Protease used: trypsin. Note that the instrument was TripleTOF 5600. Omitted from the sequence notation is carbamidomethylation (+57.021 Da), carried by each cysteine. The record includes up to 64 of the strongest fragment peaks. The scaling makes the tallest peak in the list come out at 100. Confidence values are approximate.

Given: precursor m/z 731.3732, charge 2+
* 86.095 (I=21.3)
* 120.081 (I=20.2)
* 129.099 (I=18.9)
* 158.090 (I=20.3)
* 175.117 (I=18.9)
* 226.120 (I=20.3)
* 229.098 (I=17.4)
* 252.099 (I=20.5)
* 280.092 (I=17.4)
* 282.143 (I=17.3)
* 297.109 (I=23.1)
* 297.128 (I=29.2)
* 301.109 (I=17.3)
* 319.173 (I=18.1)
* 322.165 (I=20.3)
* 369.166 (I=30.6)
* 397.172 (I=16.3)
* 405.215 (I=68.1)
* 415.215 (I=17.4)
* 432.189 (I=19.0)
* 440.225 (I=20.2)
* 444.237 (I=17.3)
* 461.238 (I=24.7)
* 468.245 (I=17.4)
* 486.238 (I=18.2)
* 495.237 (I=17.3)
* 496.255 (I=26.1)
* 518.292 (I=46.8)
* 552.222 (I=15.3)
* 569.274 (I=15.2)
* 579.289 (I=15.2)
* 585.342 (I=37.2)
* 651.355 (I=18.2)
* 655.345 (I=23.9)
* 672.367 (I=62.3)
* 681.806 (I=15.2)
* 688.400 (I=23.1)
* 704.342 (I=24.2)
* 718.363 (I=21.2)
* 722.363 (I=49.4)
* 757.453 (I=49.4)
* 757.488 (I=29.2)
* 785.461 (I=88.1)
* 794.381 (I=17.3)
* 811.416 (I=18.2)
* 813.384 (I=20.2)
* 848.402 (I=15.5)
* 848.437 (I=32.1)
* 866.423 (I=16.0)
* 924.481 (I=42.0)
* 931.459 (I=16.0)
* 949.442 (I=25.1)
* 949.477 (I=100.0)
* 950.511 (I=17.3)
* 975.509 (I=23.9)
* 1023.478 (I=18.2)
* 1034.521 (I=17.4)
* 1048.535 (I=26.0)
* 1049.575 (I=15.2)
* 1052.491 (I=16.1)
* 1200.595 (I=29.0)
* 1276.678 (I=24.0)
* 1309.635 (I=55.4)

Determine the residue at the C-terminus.
Residue: lysine (K).

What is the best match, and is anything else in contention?
- QGDLVTCGILSGNK (confidence 0.99)

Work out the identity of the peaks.
405.215,y4
518.292,y5
688.400,y7
848.437,y8
949.477,y9
1048.535,y10
1276.678,y12
301.109,b3
931.459,y9-H2O
397.172,b4-NH3
158.090,a2
722.363,parent-H2O 2+
432.189,internal-TCGI
86.095,imm(L/I)

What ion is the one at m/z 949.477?
m/z 949.477 is identified as y9, representing the last 9 residues (TCGILSGNK), charge 1+.

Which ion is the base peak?
mz=949.477; ion=y9; description=the last 9 residues (TCGILSGNK), charge 1+

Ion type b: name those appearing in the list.
b3.